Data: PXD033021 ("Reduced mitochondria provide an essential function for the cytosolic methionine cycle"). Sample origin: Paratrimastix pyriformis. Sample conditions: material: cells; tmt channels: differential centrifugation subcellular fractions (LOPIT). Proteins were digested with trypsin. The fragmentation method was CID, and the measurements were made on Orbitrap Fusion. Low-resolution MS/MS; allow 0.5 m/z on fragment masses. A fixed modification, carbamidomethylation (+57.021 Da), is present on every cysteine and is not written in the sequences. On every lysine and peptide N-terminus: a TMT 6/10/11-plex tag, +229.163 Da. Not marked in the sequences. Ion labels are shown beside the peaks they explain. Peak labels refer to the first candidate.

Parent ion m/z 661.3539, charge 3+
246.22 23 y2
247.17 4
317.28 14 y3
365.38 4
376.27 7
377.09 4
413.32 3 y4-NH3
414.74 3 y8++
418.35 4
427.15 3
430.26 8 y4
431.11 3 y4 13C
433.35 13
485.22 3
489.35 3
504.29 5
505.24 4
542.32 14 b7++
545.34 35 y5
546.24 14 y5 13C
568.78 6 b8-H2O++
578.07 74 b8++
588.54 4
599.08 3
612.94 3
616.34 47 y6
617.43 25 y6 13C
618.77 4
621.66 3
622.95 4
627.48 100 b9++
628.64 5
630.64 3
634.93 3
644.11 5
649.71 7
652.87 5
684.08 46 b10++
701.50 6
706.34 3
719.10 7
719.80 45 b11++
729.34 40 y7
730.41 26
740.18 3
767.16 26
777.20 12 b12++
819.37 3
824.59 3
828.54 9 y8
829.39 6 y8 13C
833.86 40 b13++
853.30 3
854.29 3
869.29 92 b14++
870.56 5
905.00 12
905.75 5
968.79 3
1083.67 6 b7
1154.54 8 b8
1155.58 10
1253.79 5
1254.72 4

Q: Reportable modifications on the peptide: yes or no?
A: No, none.

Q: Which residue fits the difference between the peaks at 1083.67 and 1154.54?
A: A gap of 70.87 fits alanine (A), residue mass 71.04.

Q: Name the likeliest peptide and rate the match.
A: FFDTLDDAVLADLAAR
Reliability: 99%

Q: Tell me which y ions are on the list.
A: y2, y3, y4, y5, y6, y7 and y8.